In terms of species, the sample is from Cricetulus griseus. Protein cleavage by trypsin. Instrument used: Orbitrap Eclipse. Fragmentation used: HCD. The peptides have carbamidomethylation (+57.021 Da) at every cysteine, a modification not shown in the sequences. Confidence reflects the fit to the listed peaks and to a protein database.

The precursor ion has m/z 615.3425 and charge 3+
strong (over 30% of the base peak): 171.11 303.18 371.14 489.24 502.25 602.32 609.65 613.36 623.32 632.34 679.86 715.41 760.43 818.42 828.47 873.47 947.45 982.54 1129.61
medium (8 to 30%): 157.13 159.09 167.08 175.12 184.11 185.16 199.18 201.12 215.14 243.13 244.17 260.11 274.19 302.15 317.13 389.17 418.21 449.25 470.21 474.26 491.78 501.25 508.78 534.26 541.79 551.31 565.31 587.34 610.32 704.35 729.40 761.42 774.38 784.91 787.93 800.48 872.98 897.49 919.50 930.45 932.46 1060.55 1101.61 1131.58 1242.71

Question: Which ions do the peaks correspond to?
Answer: 175.12 y1 | 302.15 int(PGF) | 303.18 y2 | 418.21 y3 | 489.24 y4 | 491.78 b10++ | 508.78 y9++ | 565.31 b11++ | 602.32 y5 | 715.41 y6 | 787.93 y14++ | 800.48 a8 | 828.47 b8 | 872.98 y16++ | 919.50 y8 | 982.54 b10 | 1101.61 a11 | 1129.61 b11 | 1242.71 b12

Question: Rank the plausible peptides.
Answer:
- VGLYRPAAPGFLIADQR [confident]

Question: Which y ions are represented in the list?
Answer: y1, y2, y3, y4, y5, y6, y8, y9, y14 and y16.

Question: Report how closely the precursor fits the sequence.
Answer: Calculated m/z 615.3441 implies an error of -2.6 ppm.

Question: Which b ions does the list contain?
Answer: b8, b10, b11 and b12.